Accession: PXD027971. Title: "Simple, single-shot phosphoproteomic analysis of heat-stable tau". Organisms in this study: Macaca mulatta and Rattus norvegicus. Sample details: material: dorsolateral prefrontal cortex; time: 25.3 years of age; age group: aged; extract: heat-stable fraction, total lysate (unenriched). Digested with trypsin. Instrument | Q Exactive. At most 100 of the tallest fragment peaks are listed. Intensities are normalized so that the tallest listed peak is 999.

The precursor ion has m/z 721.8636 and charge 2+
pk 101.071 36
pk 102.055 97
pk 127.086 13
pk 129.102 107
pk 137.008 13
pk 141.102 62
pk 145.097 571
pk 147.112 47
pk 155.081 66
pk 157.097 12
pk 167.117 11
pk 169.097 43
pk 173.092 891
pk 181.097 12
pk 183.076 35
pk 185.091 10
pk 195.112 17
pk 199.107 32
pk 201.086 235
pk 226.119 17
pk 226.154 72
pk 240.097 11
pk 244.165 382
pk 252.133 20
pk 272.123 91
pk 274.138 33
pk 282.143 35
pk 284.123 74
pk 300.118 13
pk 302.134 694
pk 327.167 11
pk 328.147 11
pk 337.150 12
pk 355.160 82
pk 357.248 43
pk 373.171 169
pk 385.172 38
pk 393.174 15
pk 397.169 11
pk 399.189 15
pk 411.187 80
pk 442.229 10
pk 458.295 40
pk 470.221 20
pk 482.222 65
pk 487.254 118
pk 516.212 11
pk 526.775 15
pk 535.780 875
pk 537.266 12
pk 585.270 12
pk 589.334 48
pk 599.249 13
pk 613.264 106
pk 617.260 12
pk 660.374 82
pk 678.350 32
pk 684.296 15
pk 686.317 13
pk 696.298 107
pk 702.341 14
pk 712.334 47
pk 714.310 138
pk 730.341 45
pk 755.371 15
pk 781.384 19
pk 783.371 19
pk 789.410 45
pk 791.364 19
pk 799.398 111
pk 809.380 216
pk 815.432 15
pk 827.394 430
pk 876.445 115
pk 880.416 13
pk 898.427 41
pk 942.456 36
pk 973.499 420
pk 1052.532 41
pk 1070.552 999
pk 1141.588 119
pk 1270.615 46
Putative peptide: TAEAPPSEAMTLPK (almost certain, 99%)
Calculated mass: 1441.7123 Da
Error: +0.3 ppm
Bond coverage: 12 of 13
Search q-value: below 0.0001
Taxon: Macaca mulatta
Precursor neutral mass: 1441.713 Da
Order not shown by the fragments: T1-A2
Marked peaks: y1 at 147.11, y2 at 244.17, y3 at 357.25, y4 at 458.30, y5 at 589.33, y6 at 660.37, y7 at 789.41, y8 at 876.45, y9 at 973.50, y9^2 at 487.25, y10 at 1070.55, y10^2 at 535.78, y11 at 1141.59, b2 at 173.09, b3 at 302.13, b4 at 373.17, b5 at 470.22, y1-H2O at 129.10, y2-H2O at 226.15, y10-H2O at 1052.53, y10-H2O^2 at 526.78, b2-H2O at 155.08, b3-H2O at 284.12, b4-H2O at 355.16, a2 at 145.10, a3 at 274.14, a5 at 442.23, int AP-CO at 141.10, int PS-CO at 157.10, int PP-CO at 167.12, int AP at 169.10, int AE-H2O at 183.08, int PS at 185.09, int PP at 195.11, int AE at 201.09, int AEA at 272.12, int PPS at 282.14, int PSEA at 385.17, int PPSE at 411.19, int PPSEA at 482.22, int PSEAM at 516.21, int PPSEAM at 613.26, int PSEAMT at 617.26, Imm-E at 102.06